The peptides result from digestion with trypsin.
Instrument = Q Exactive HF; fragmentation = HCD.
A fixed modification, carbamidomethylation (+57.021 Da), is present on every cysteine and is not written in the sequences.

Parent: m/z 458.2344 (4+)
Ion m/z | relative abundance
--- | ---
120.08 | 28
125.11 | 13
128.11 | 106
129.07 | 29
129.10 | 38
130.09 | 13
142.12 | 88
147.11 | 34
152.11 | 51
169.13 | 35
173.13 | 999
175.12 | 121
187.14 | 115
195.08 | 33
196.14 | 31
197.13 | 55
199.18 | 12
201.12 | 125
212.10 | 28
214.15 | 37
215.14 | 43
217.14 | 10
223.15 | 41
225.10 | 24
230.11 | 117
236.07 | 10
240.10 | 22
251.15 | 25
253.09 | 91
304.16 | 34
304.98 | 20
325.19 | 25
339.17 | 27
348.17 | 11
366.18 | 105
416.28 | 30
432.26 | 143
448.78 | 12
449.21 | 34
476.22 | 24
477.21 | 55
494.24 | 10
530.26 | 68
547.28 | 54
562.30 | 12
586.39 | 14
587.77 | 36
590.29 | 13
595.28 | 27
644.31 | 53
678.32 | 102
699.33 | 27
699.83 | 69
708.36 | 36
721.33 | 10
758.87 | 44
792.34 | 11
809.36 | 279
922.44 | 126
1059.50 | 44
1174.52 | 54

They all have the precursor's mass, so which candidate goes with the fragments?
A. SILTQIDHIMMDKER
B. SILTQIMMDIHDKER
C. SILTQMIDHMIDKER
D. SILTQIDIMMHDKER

It is A, SILTQIDHIMMDKER. Per candidate, the matched b and y ions number 15 for A, 10 for B, 8 for C and 12 for D.

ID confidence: confident
Annotation: a2 173.13, y1 175.12, LT-CO internal 187.14, LT-H2O internal 197.13, b2 201.12, TQ-H2O internal 212.10, LT internal 215.14, HI-CO internal 223.15, DH-CO internal 225.10, TQ internal 230.11, HI internal 251.15, DH internal 253.09, y2 304.16, IDH internal 366.18, y3 432.26, QIDH internal 494.24, y8++ 530.26, y4 547.28, y9++ 587.77, y10++ 644.31, y5 678.32, y11-H2O++ 699.33, b12++ 699.83, y12++ 758.87, y6-NH3 792.34, y6 809.36, y7 922.44, y8 1059.50, y9 1174.52